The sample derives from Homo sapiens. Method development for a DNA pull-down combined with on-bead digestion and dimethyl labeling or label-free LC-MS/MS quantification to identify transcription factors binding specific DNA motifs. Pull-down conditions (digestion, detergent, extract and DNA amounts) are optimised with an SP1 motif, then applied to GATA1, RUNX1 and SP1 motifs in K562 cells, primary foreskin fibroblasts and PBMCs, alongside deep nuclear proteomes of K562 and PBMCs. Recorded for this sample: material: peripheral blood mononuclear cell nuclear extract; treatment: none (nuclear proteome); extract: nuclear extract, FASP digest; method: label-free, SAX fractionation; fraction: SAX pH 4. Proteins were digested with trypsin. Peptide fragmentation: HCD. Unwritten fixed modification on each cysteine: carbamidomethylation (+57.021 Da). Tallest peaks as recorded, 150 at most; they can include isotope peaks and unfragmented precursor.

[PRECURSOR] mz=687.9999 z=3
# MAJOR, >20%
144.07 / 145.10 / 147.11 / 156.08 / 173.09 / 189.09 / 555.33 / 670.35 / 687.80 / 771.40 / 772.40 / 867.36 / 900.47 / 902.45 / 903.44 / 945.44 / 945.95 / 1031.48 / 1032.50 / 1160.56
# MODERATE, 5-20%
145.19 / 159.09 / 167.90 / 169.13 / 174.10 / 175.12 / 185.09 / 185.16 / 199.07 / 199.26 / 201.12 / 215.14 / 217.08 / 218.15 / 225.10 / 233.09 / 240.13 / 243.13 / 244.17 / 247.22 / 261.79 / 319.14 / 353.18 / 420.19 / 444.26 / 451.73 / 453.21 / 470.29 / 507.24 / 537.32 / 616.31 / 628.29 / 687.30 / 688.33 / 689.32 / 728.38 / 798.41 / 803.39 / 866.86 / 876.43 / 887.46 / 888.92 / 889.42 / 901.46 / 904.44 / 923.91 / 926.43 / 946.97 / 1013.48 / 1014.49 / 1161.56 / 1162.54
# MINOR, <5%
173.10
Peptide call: TALDKIEEMEMTN(deam)SHLAK
How sure: firm, 99%
Could also be: -
Mods: deamidation on N13 | Molecular formula: C86H144N22O32S2 | Error: +1.0 ppm | Share of listed intensity explained: 66% | Protein: Leucine-rich repeat flightless-interacting protein 2 (LRRFIP2, Q9Y608) | Taxon: Homo sapiens
Matched peaks: a2 (145.10) | y1 (147.11) | b2 (173.09) | b2 isotope (174.10) | TN(deam)-CO internal (189.09) | TN(deam)-H2O internal (199.07) | y2-NH3 (201.12) | IE-CO internal (215.14) | TN(deam) internal (217.08) | y2 (218.15) | SH internal (225.10) | MT internal (233.09) | IE internal (243.13) | y8²⁺ (451.73) | N(deam)SHL internal (453.21) | b9-H2O²⁺ (507.24) | y5-H2O (537.32) | y5 (555.33) | y6 (670.35) | y7 (771.40) | y7 isotope (772.40) | y15²⁺ (888.92) | y15²⁺ isotope (889.42) | b8 (900.47) | b8 isotope (901.46) | y8 (902.45) | y8 isotope (903.44) | y8 2nd isotope (904.44) | y16²⁺ (945.44) | b9-H2O (1013.48) | y9 (1031.48) | y9 isotope (1032.50) | b10 (1160.56) | b10 isotope (1161.56) | y10 (1162.54)